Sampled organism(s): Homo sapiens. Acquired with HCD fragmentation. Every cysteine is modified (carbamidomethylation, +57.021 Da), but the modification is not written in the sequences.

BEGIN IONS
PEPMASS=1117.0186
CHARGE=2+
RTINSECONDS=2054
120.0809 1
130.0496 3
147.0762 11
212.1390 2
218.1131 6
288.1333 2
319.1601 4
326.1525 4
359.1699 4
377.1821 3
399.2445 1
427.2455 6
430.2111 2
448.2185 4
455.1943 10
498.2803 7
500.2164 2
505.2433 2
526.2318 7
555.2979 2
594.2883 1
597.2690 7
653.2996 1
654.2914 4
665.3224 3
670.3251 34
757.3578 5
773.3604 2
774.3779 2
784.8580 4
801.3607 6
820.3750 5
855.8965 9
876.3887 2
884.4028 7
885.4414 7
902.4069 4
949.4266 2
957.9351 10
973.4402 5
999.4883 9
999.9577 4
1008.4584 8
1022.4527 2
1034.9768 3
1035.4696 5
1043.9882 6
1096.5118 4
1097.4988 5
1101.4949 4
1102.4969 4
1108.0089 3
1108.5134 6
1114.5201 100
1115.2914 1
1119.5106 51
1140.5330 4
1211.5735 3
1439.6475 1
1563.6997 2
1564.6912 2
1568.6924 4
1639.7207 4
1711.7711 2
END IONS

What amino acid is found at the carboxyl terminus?
Q, glutamine.

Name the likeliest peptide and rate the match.
RGNVAGDSKNDPPMEAAGFTAQ, probability 0.99

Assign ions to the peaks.
147.0762 y1 | 218.1131 y2 | 319.1601 y3 | 594.2883 y6 | 665.3224 y7 | 1022.4527 y10 | 1119.5106 y11 | 1563.6997 y15 | 427.2455 b4 | 498.2803 b5 | 555.2979 b6 | 670.3251 b7 | 757.3578 b8 | 885.4414 b9 | 999.4883 b10 | 1114.5201 b11 | 1211.5735 b12 | 1439.6475 b14 | 1568.6924 b15 | 784.8580 b15(2+) | 1639.7207 b16 | 820.3750 b16(2+) | 855.8965 b17(2+) | 884.4028 b18(2+) | 957.9351 b19(2+) | 1008.4584 b20(2+) | 1043.9882 b21(2+) | 130.0496 y1-NH3 | 448.2185 y4-H2O | 505.2433 y5-H2O | 1101.4949 y11-H2O | 1102.4969 y11-NH3 | 773.3604 y15-H2O(2+) | 653.2996 b7-NH3 | 1096.5118 b11-H2O | 1097.4988 b11-NH3 | 949.4266 b19-NH3(2+) | 999.9577 b20-NH3(2+) | 1034.9768 b21-H2O(2+) | 1035.4696 b21-NH3(2+) | 399.2445 a4 | 1108.0089 precursor-H2O(2+) | 1108.5134 precursor-NH3(2+) | 326.1525 int. PPM | 377.1821 int. AGFT | 455.1943 int. PPME | 500.2164 int. PMEAA | 526.2318 int. PPMEA | 597.2690 int. PPMEAA | 120.0809 imm F | 1564.6912 y15 isotope

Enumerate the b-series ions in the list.
b4, b5, b6, b7, b8, b9, b10, b11, b12, b14, b15, b16, b17, b18, b19, b20 and b21.

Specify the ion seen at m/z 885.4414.
m/z 885.4414 is assigned as b9, that is, the first 9 residues (RGNVAGDSK), charge 1+.

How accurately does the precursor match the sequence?
The theoretical value, m/z 1117.0187, yields a relative error of -0.1 ppm.

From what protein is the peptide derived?
Elongation factor 1-alpha 1 (EEF1A1, P68104), residues 322 to 343; it is shared, with other genes numbering 1.